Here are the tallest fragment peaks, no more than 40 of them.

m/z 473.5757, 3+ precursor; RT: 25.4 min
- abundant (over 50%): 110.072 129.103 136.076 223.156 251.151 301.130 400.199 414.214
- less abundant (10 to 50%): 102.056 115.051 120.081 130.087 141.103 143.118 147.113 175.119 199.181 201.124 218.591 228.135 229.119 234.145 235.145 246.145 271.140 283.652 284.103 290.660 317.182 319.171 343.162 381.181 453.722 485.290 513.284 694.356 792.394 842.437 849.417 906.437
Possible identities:
#1 VYHLPDAK(gg)M(ox)SK	99%
Mods: a diglycine remnant of ubiquitin on K8 and oxidation on M9
Precursor error: +2.0 ppm
Matched intensity: 51%
Bonds covered: 6 of 10
Taxon: Homo sapiens
Order taken from the database: V1-H3, P5-D6, A7-K8
Annotation: 147.113 -> y1; 234.145 -> y2; 381.181 -> y3; 694.356 -> y5; 906.437 -> y7; 453.722 -> y7++; 400.199 -> b3; 513.284 -> b4; 129.103 -> y1-H2O; 130.087 -> y1-NH3; 317.182 -> y3-CH4SO; 842.437 -> y7-CH4SO; 235.145 -> a2; 485.290 -> a4; 414.214 -> YHL internal; 110.072 -> H immonium; 136.076 -> Y immonium

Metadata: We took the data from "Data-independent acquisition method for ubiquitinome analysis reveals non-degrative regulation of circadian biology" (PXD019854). Sample source (organism): Homo sapiens. Sample conditions: strain: U2OS; material: cells; treatment: MG132 (proteasome inhibitor); dose: 10 µM; time: 4 h; medium: DMEM with 10% fetal bovine serum; extract: diGly (K-ε-GG) antibody enrichment; fraction: pool P2. Digest: trypsin. Fragmentation was carried out by HCD, with Q Exactive as the instrument.